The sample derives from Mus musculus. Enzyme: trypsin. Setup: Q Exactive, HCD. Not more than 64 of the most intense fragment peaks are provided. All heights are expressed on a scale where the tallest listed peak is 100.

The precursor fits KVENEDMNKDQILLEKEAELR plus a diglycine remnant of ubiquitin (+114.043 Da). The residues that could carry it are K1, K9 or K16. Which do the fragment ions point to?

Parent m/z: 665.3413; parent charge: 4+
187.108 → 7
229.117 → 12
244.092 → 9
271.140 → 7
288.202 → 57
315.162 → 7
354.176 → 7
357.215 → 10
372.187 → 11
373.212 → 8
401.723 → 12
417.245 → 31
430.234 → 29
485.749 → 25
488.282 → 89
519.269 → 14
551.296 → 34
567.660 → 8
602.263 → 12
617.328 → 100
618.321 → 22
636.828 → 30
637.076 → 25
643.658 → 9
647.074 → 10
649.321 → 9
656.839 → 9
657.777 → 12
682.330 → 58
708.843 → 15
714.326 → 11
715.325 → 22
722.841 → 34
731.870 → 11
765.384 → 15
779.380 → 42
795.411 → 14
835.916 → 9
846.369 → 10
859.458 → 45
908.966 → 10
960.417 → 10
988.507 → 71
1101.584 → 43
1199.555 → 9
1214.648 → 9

Placement on K16 fits y_6 at 859.458, y_7 at 988.507 and y_8 at 1101.584; placement on K9 does not. The observation of y_6 at 859.458, y_7 at 988.507 and y_8 at 1101.584 is consistent with K16 and inconsistent with K1. The modification lies on K16, hence KVENEDMNKDQILLEK(gg)EAELR.

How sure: almost certain
Matched peaks:
VE internal: 229.117
EN internal: 244.092
y_2: 288.202
EK(gg)-H2O internal: 354.176
b_3: 357.215
EK(gg) internal: 372.187
y_3: 417.245
y_6^2: 430.234
y_7-H2O^2: 485.749
y_4: 488.282
y_8^2: 551.296
b_10^2: 602.263
y_5: 617.328
b_11-NH3^2: 657.777
b_12-NH3^2: 714.326
b_6: 715.325
b_12^2: 722.841
b_13^2: 779.380
b_14^2: 835.916
b_7: 846.369
y_6: 859.458
b_8: 960.417
y_7: 988.507
y_8: 1101.584